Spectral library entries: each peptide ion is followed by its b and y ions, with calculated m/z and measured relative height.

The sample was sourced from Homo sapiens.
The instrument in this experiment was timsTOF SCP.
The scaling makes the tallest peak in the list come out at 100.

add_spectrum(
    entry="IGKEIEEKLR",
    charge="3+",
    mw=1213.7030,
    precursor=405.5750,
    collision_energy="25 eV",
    peak_mz=[271.17,288.20,335.69,394.24,416.30,428.25,464.26,541.33,545.34,551.32,670.38,799.42],
    relInt=[69,55,62,46,100,38,53,44,83,24,69,50],
    assignment=["b5 2+","y2","b6 2+","y6 2+","y3","b4","b8 2+","b5","y4","y9 2+","b6","b7"]
)

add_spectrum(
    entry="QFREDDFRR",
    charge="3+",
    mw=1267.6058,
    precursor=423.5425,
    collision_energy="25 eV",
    peak_mz=[239.65,297.16,354.67,419.20,432.24,547.75,561.28,570.78,593.32,676.30,708.34,791.33,837.38,938.40],
    relInt=[79,92,89,97,43,57,50,65,44,33,33,100,32,44],
    assignment=["y3 2+","y4 2+","y5 2+","y6 2+","b3","b8 2+","b4","y8 2+","y4","b5","y5","b6","y6","b7"]
)

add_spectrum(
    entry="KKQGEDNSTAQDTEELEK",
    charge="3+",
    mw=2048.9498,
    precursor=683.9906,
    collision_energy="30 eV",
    peak_mz=[343.68,444.21,494.74,496.23,518.28,530.26,531.75,594.29,647.32,651.80,682.81,686.35,740.33,748.37,800.39,831.37,863.40,887.42,952.43,988.47,991.46,1059.51,1062.49,1163.54],
    relInt=[94,100,81,73,43,87,77,76,53,79,89,37,42,40,30,88,59,16,45,54,32,48,96,53],
    assignment=["b6 2+","b8 2+","b9 2+","y8 2+","y4","b10 2+","y9 2+","b11 2+","y5","b12 2+","y12 2+","b6","y13 2+","y6","b7","b15 2+","y7","b8","b17 2+","b9","y8","b10","y9","y10"]
)

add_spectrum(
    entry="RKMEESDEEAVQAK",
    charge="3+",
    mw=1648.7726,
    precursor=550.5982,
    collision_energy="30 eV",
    peak_mz=[218.15,285.20,337.67,346.21,381.18,416.24,438.70,445.28,488.73,503.22,516.31,545.29,567.74,603.26,617.78,645.36,652.79,674.33,752.34,761.36,774.40,876.39,889.43,976.46,1005.43],
    relInt=[22,33,37,100,49,20,66,78,46,33,69,47,28,31,25,63,34,36,32,19,45,33,18,11,4],
    assignment=["y2","b2","b5 2+","y3","b6 2+","b3","b7 2+","y4","y9 2+","b8 2+","y5","b4","b9 2+","b10 2+","y11 2+","y6","b11 2+","b5","b13 2+","b6","y7","b7","y8","y9","b8"]
)

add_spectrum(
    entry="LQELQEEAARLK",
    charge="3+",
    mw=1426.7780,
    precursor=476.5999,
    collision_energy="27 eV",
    peak_mz=[242.15,371.19,408.73,416.30,472.76,487.34,529.30,558.37,584.80,612.34,657.85,687.41,741.38,816.46,944.52,1057.60],
    relInt=[69,50,100,55,55,57,55,42,49,23,40,47,60,41,22,39],
    assignment=["b2","b3","y7 2+","y3","y8 2+","y4","y9 2+","y5","b10 2+","b5","y11 2+","y6","b6","y7","y8","y9"]
)

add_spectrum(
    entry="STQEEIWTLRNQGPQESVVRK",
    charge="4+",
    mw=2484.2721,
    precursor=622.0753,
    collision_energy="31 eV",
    peak_mz=[402.28,446.19,471.77,500.28,501.35,575.23,588.38,688.31,717.43,755.93,806.45,899.49,942.54,956.03,999.56,1020.55],
    relInt=[17,64,57,100,55,54,40,29,25,63,13,74,20,63,39,49],
    assignment=["y3","b4","y8 2+","y9 2+","y4","b5","y5","b6","y6","y13 2+","y14 2+","y15 2+","y8","y16 2+","y9","y17 2+"]
)

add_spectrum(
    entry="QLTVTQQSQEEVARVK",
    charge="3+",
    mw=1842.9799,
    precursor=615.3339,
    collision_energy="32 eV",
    peak_mz=[343.20,402.28,442.27,473.32,479.77,543.31,572.39,587.31,651.34,701.43,701.87,751.40,801.93,830.47,958.53,1045.56,1173.62],
    relInt=[30,22,40,48,61,34,44,30,19,36,100,30,56,40,53,34,32],
    assignment=["b3","y3","b4","y4","y8 2+","b5","y5","y10 2+","y11 2+","y6","y12 2+","y13 2+","y14 2+","y7","y8","y9","y10"]
)

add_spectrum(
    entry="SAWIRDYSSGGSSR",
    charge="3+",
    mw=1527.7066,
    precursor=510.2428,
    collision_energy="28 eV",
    peak_mz=[262.15,345.16,349.18,406.20,463.23,490.24,536.24,550.26,592.79,614.34,637.29,685.83,721.34,729.37,892.43,915.38],
    relInt=[22,41,26,27,35,36,49,32,41,15,27,100,49,22,23,29],
    assignment=["y2","b3","y3","y4","y5","b8 2+","y10 2+","y6","y11 2+","b5","y7","y12 2+","y13 2+","b6","b7","y9"]
)

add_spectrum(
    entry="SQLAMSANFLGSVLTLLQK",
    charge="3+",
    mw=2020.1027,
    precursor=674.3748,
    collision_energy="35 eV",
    peak_mz=[216.10,400.22,501.34,602.39,666.90,715.47,803.37,811.45,814.54,901.57,958.59],
    relInt=[80,93,64,50,79,22,95,65,100,73,77],
    assignment=["b2","b4","y4","y5","y12 2+","y6","b8","y15 2+","y7","y8","y9"]
)

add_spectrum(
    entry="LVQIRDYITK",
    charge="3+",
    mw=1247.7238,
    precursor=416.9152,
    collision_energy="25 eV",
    peak_mz=[444.75,501.29,518.79,524.31,568.33,888.49,908.52],
    relInt=[27,41,87,68,90,100,49],
    assignment=["b7 2+","b8 2+","y8 2+","y4","y9 2+","b7","y7"]
)

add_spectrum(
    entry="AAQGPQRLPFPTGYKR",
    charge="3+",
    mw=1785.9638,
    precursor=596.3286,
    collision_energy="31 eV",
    peak_mz=[303.21,328.16,355.19,361.20,411.73,460.26,523.30,553.27,582.32,617.86,624.35,681.89,709.37,721.40,730.41,758.92,822.46,822.95,858.47,868.47,965.52,1078.60],
    relInt=[49,38,56,52,36,28,42,20,49,29,32,25,17,57,100,71,3,47,40,36,36,26],
    assignment=["y2","b4","b7 2+","y6 2+","b8 2+","b9 2+","y4","b6","b11 2+","y10 2+","y5","y11 2+","b7","y6","y12 2+","y13 2+","b8","y14 2+","y15 2+","y7","y8","y9"]
)

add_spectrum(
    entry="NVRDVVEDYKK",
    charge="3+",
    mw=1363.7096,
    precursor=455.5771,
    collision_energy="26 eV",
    peak_mz=[243.13,370.22,391.21,438.27,485.25,553.30,576.31,584.32,682.34,683.38,781.41],
    relInt=[100,53,27,36,58,39,65,44,29,54,21],
    assignment=["b4 2+","b3","y6 2+","y3","b4","y4","y9 2+","b5","y5","b6","y6"]
)

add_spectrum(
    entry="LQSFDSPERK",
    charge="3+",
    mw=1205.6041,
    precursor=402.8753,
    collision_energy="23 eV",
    peak_mz=[242.15,265.16,303.21,432.26,483.24,529.31,547.27,616.34,731.37,878.44],
    relInt=[62,91,63,57,100,44,70,63,42,29],
    assignment=["b2","y4 2+","y2","y3","y8 2+","y4","y9 2+","y5","y6","y7"]
)